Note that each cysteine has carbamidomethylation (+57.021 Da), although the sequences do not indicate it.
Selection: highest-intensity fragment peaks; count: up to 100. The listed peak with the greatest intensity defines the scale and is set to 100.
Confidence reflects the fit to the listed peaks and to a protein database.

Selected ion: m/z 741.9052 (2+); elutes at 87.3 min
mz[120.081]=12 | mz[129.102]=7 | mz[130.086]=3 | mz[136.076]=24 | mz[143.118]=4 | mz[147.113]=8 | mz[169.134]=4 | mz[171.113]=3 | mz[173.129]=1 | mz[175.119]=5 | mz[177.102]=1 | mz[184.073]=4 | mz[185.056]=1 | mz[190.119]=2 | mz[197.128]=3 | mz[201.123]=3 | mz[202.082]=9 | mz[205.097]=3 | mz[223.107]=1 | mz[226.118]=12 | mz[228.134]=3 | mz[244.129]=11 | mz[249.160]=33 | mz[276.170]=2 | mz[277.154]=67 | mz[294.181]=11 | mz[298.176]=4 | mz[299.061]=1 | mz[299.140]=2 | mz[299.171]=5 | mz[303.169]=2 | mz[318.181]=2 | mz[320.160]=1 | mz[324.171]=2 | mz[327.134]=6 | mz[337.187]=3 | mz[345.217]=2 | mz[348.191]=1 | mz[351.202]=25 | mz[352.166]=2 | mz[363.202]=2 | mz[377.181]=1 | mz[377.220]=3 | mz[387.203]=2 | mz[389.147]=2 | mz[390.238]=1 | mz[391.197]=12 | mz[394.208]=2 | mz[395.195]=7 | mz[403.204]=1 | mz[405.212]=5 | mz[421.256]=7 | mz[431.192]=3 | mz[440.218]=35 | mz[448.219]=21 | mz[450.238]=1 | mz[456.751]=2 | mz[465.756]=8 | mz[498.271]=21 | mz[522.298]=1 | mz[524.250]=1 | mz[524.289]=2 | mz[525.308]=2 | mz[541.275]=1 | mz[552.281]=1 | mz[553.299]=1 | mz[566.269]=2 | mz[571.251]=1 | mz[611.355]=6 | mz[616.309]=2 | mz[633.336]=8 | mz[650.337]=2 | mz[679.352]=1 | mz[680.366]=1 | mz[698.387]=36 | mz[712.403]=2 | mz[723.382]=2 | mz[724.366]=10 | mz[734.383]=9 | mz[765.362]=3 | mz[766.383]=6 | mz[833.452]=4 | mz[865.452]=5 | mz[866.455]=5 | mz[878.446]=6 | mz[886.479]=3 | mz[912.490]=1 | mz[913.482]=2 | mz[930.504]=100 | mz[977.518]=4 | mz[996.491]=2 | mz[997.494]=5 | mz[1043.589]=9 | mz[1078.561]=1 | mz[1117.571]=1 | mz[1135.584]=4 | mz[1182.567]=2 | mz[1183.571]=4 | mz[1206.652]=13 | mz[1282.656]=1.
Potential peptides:
1) IYYLPVTPDFVR, very high
Modified residues: none
Formula: C73H107N15O18
Calculated mass: 1481.7919 Da
Precursor error: +2.7 ppm
Matched intensity: 52%
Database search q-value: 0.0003
Protein match: Ammonium-dependent carbamoyl phosphate synthetase (A0A0F7SR08)
Species: Phaffia rhodozyma
Residues whose order the peaks leave open: I1-Y2, P8-D9, F10-V11
Annotation:
175.119 → y_1
421.256 → y_3
633.336 → y_5
734.383 → y_6
833.452 → y_7
930.504 → y_8
465.756 → y_8^2+
1043.589 → y_9
522.298 → y_9^2+
1206.652 → y_10
277.154 → b_2
440.218 → b_3
553.299 → b_4
616.309 → y_5-NH3
912.490 → y_8-H2O
913.482 → y_8-NH3
456.751 → y_8-H2O^2+
249.160 → a_2
525.308 → a_4
169.134 → int PV-CO
173.129 → int VT-CO
197.128 → int PV
201.123 → int VT
298.176 → int PVT
299.140 → int YY-CO
327.134 → int YY
120.081 → F immonium
136.076 → Y immonium

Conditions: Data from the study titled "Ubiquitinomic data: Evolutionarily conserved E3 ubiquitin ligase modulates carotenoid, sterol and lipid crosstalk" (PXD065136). Biological source: Phaffia rhodozyma. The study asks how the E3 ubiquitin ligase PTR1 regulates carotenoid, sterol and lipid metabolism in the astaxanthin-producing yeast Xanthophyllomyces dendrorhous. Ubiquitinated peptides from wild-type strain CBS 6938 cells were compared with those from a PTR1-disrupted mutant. The peptides result from digestion with trypsin. The peptide ions were fragmented by HCD; the mass spectrometer was Q Exactive HF-X.